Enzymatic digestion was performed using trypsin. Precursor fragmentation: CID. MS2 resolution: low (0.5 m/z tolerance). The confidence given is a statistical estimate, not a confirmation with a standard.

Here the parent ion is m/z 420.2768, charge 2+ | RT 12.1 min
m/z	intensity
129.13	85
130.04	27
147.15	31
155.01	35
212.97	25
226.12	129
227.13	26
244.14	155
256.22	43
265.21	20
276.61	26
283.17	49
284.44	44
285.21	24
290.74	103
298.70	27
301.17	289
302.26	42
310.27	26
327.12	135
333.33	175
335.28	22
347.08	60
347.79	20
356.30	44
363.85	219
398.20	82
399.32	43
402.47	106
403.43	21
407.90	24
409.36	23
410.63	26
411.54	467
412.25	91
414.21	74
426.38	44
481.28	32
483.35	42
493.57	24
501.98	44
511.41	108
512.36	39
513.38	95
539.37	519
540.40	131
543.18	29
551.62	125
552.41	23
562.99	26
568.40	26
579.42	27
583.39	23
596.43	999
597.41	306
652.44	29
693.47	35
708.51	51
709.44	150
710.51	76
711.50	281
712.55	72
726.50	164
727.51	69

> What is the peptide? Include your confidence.
IGRVLGPK
Assignment confidence: high, 99%

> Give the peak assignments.
y1-H2O 129.13 | y1 147.15 | y2-H2O 226.12 | y2 244.14 | y3-H2O 283.17 | y3 301.17 | b3-NH3 310.27 | b3 327.12 | y7 2+ 363.85 | prec-H2O 2+ 411.54 | prec-NH3 2+ 412.25 | y4 414.21 | b4 426.38 | a5 511.41 | y5 513.38 | b5 539.37 | b5 M+1 540.40 | a6 568.40 | b6-NH3 579.42 | b6 596.43 | b6 M+1 597.41 | y6-NH3 652.44 | b7 693.47 | y7-NH3 709.44 | y7-NH3 M+1 710.51 | y7 726.50 | y7 M+1 727.51

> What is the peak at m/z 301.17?
m/z 301.17 is due to y3, that is, the last 3 residues (GPK), charge 1+.